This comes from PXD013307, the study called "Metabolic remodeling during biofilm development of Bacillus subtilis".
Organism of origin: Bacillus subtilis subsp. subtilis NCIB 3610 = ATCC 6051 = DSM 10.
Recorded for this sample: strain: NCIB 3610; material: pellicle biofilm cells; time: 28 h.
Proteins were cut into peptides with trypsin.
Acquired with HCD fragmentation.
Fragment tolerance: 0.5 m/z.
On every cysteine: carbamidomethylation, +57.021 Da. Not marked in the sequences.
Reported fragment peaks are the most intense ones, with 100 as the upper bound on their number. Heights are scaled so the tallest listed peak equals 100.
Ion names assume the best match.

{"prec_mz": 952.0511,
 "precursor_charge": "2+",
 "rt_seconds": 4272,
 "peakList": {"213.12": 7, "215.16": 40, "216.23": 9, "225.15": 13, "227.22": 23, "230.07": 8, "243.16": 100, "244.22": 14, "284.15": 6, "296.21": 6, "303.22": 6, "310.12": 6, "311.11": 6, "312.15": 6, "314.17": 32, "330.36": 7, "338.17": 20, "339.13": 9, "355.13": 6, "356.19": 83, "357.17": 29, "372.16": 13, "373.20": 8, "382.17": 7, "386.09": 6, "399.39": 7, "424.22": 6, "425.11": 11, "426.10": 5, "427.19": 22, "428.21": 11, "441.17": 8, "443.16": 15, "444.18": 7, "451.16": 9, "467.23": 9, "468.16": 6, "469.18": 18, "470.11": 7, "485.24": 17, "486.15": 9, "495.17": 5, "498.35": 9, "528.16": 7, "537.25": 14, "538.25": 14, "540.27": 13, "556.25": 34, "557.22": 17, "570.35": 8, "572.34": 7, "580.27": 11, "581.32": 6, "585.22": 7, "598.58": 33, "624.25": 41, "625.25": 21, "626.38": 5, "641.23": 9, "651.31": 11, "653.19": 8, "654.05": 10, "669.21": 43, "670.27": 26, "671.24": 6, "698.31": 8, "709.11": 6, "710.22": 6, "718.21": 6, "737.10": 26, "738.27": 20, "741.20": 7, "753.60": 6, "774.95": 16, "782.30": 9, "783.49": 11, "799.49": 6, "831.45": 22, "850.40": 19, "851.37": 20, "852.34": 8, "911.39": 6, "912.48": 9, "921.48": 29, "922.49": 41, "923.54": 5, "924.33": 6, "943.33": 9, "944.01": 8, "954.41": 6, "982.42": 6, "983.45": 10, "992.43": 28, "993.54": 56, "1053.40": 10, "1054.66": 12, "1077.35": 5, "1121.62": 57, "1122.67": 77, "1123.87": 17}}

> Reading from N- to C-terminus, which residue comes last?
Arginine [R].

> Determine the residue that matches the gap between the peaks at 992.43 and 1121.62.
The observed gap, 129.19, agrees with the residue mass of glutamate (E), 129.04.

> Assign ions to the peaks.
a2	215.16
b2-H2O	225.15
b2	243.16
y2	303.22
b3-H2O	338.17
b3	356.19
b3+i	357.17
a4	441.17
b4-H2O	451.16
b4	469.18
b4+i	470.11
y4	537.25
a5	570.35
b5-H2O	580.27
y5	624.25
y5+i	625.25
a6	641.23
b6-H2O	651.31
b6	669.21
b7	782.30
y7	850.40
b8	911.39
y8	921.48
b9	982.42
y9	992.43
b10	1053.40
y10	1121.62

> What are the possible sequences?
EIIIEAIEAALISAYKR, probability 0.99

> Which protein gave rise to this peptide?
Transcription termination/antitermination protein NusA (nusA, P32727), residues 21 to 37.

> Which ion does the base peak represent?
The ion observed at m/z 243.16 is b2. It represents the first 2 residues (EI), charge 1+.